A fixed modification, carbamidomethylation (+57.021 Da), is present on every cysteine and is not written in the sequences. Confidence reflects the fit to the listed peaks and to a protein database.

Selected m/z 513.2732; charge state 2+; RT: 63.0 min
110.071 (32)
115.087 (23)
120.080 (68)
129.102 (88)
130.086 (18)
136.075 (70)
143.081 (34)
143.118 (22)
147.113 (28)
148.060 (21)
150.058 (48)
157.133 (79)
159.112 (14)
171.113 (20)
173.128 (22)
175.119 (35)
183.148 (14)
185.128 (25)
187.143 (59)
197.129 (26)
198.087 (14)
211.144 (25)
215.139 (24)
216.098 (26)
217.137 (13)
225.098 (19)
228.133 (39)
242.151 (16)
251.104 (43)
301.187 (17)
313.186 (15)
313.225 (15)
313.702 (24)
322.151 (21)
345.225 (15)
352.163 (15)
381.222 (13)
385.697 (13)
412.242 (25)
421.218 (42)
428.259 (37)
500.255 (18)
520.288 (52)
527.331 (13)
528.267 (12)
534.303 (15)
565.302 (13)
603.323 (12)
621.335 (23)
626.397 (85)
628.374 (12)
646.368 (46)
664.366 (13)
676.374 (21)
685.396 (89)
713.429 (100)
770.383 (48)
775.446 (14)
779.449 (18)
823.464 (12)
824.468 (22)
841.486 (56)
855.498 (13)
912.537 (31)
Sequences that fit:
- AALPSHVVTM	moderate, 75%
Fragment ions: 150.058 = y_1, 770.383 = y_7, 251.104 = y_2, 143.081 = b_2, 110.071 = Imm-H, 115.087 = a_2, 676.374 = b_7, 775.446 = b_8, 385.697 = y_7++

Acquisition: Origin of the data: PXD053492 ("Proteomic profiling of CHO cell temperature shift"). The sample was obtained from Cricetulus griseus. Sample details: strain: CHO-K1 (monoclonal antibody producing); material: cells; medium: SFM-II; treatment: temperature shift to 31 °C. Protein cleavage by trypsin. The mass spectrometer used was Orbitrap Eclipse, with HCD as the fragmentation method.